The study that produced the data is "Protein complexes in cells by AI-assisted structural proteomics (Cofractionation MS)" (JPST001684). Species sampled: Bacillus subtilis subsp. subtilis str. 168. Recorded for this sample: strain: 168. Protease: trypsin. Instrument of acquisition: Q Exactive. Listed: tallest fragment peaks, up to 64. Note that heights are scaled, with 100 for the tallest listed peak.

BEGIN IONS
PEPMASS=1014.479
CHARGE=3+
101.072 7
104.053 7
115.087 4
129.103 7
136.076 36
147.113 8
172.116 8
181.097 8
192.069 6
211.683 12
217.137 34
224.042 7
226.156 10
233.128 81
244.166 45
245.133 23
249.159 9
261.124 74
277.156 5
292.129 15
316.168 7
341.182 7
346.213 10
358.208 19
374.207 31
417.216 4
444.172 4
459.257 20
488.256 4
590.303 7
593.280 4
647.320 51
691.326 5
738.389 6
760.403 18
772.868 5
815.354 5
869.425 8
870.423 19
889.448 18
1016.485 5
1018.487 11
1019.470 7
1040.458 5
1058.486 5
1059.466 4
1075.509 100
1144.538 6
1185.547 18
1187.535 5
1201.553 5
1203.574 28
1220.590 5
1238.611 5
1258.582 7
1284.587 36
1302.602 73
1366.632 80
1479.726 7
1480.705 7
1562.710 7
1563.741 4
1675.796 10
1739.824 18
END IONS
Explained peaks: imm(Q) = 101.072, imm(M) = 104.053, y1-H2O = 129.103, imm(Y) = 136.076, y1 = 147.113, a2 = 217.137, y2-H2O = 226.156, int PY-CO = 233.128, y2 = 244.166, b2 = 245.133, int YI-CO = 249.159, int PY = 261.124, int YI = 277.156, int YQ = 292.129, b3 = 316.168, y3-NH3 = 341.182, y3 = 358.208, int PYI = 374.207, b4 = 417.216, int QGEE = 444.172, y4 = 459.257, b5 = 488.256, y5 = 590.303, y11-H2O++ = 593.280, y6 = 647.320, b13-H2O++ = 691.326, b7 = 738.389, y7 = 760.403, b14-H2O++ = 772.868, b8 = 869.425, y15++ = 870.423, y8 = 889.448, b9 = 1016.485, y9 = 1018.487, y10-NH3 = 1058.486, y10 = 1075.509, b10 = 1144.538, y11-H2O = 1185.547, b11 = 1201.553, y11 = 1203.574, b12-CH4SO = 1238.611, b12-H2O = 1284.587, b12 = 1302.602, y12 = 1366.632, y13 = 1479.726, b14 = 1562.710, b15 = 1675.796, y15 = 1739.824
Top hit: MLATAIHMM(ox)QGTPYIYQGEELGMTNPK (0.80) / MLATAIHM(ox)MQGTPYIYQGEELGMTNPK (0.15)
Localization is not certain.
Protein's organism: Bacillus subtilis | Precursor neutral mass: 3040.415 Da